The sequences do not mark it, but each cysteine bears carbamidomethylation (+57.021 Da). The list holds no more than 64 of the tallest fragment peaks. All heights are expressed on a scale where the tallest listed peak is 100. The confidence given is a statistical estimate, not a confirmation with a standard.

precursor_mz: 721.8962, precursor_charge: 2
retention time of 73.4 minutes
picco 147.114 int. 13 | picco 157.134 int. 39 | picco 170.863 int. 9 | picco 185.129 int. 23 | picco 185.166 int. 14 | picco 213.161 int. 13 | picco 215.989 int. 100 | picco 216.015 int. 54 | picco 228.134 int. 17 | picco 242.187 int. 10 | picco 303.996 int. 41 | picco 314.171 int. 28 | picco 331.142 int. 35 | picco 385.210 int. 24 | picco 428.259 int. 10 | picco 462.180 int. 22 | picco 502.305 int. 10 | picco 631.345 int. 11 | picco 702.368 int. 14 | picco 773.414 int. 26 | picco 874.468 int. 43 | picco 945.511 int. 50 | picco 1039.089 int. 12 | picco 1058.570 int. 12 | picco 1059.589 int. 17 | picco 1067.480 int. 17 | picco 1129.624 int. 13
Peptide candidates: {"ALEALATAAENLQK": "99%"}
Molecular formula: C62H107N17O22
Share of listed intensity explained: 44%
Backbone bonds with an ion: 9 of 13
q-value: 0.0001
Protein match: Voltage-dependent calcium channel subunit alpha-2/delta-1a isoform X1 (cacna2d1a, A0A8M3ARM5)
Location: 100-113
Neutral mass: 1441.778 Da
Order not fixed by the main ion series: A1-L2, N11-Q13
Assignments:
- 945.511: y(9)
- 874.468: y(8)
- 157.134: a(2)
- 314.171: b(3)
- 773.414: y(7)
- 385.210: b(4)
- 185.129: b(2)
- 228.134: internal NL
- 147.114: y(1)
- 1129.624: y(11)
- 631.345: y(5)
- 502.305: y(4)

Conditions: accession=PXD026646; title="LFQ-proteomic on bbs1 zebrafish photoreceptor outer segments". Sample source (organism): Danio rerio. Experimental condition: material: photoreceptor outer segments (retina); genotype: bbs1 knockout; time: adult, 5 months; extract: sucrose gradient enriched outer segments. For digestion, trypsin was used. These are HCD spectra acquired on Q Exactive HF.